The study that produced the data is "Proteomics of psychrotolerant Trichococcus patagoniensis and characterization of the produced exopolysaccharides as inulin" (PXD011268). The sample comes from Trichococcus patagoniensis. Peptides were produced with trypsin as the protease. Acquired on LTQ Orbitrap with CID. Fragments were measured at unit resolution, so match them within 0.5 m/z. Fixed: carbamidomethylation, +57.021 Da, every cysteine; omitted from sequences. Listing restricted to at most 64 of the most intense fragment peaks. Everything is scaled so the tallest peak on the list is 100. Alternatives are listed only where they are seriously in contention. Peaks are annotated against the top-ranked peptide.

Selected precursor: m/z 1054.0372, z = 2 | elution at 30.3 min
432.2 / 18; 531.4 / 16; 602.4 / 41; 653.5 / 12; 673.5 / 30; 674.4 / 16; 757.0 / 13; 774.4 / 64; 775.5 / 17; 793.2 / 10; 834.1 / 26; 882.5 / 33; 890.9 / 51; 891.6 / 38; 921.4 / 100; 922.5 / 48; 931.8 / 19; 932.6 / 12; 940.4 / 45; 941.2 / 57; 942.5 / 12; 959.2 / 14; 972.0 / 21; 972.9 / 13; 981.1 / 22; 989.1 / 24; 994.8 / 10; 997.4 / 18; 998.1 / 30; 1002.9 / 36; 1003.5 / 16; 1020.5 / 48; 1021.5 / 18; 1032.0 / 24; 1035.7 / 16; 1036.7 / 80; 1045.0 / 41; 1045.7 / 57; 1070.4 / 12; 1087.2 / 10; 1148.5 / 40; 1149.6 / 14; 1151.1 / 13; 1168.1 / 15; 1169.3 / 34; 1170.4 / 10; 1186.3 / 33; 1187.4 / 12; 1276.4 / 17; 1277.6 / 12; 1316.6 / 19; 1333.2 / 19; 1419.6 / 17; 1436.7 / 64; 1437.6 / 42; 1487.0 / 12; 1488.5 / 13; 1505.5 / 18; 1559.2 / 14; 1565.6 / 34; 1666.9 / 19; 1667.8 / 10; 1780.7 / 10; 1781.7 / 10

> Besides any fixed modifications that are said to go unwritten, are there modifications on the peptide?
No, none.

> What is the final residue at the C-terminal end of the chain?
K (lysine).

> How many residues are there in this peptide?
Residues: 18.

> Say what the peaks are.
432.2 y3+
531.4 y4+
602.4 y5+
673.5 y6+
774.4 y7+
921.4 y8+
1020.5 y9+
1148.5 y10+
1276.4 y11+
1436.7 y12+
1565.6 y13+
1666.9 y14+
834.1 y14++
1780.7 y15+
890.9 y15++
940.4 y16++
997.4 y17++
959.2 b8+
1087.2 b9+
1186.3 b10+
1505.5 b13+
981.1 b17++
1003.5 y9-NH3+
1419.6 y12-NH3+
942.5 b8-NH3+
1070.4 b9-NH3+
1316.6 b11-NH3+
1488.5 b13-NH3+
1045.0 parent-H2O++
674.4 y6+ M+1
775.5 y7+ M+1
922.5 y8+ M+1
1021.5 y9+ M+1
1149.6 y10+ M+1
1187.4 b10+ M+1
1437.6 y12+ M+1
1667.8 y14+ M+1
1781.7 y15+ M+1

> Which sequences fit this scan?
INVNTECQQVFTAAVREK (secure)

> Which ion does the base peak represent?
m/z 921.4 is due to y8+, that is, the last 8 residues (FTAAVREK), charge 1+.

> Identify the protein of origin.
Fructose-bisphosphate aldolase (C8U37_11733, A0A2T5IF45), residues 230 to 247.